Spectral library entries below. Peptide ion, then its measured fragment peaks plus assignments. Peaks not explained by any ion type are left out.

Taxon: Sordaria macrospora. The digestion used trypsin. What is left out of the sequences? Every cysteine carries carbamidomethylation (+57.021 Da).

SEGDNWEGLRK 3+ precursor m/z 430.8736
* 102.055 -> 21 imm E,
* 129.102 -> 23 y1-H2O,
* 130.086 -> 9 y1-NH3,
* 147.113 -> 15 y1,
* 159.092 -> 42 imm W,
* 189.087 -> 100 a2,
* 199.071 -> 2 b2-H2O,
* 217.081 -> 40 b2,
* 230.075 -> 2 internal-DN,
* 237.164 -> 3 y4^2+,
* 273.134 -> 11 internal-NW-CO,
* 286.185 -> 2 y2-NH3,
* 287.100 -> 14 internal-GDN,
* 301.127 -> 3 internal-NW,
* 303.213 -> 11 y2,
* 316.130 -> 2 internal-WE,
* 327.214 -> 3 internal-GLR,
* 386.213 -> 2 y6-NH3^2+,
* 394.722 -> 7 y6^2+,
* 416.301 -> 2 y3,
* 443.231 -> 5 y7-NH3^2+,
* 451.745 -> 21 y7^2+,
* 473.319 -> 100 y4,
* 500.748 -> 2 y8-NH3^2+,
* 509.260 -> 9 y8^2+,
* 528.763 -> 4 y9-H2O^2+,
* 529.259 -> 5 y9-NH3^2+,
* 584.350 -> 12 y5-H2O,
* 593.283 -> 12 y10-H2O^2+,
* 602.364 -> 74 y5,
* 788.440 -> 34 y6,
* 885.457 -> 3 y7-NH3,
* 902.474 -> 9 y7,
* 1074.534 -> 71 y9
Confidence: secure